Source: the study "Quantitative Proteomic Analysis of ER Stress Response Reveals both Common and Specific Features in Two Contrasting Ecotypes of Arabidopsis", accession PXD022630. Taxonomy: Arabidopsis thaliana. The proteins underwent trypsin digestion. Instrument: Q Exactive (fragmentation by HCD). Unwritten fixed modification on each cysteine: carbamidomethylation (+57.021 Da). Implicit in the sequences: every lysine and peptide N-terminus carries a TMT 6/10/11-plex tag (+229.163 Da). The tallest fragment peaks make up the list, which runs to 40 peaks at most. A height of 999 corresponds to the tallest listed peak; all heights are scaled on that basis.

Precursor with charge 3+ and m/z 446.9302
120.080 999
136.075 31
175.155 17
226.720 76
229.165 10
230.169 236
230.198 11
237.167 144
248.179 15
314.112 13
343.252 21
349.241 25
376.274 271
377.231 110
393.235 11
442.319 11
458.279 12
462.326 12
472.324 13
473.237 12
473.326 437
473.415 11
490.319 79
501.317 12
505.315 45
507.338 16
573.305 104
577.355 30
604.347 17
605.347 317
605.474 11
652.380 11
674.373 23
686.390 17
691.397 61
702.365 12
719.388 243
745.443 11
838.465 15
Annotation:
y1	376.274
y2	473.326
y2(2+)	237.167
b2	490.319
b3	605.347
b4	719.388
b4-NH3	702.365
a1	349.241
a2	462.326
a3	577.355
a4	691.397
imm F	120.080
intact tag	230.169
Ranking:
1) FLDNFPK (prob. 0.99)
Elemental formula: C59[13C]8H101N11[15N]2O15; Precursor mass error: -4.6 ppm; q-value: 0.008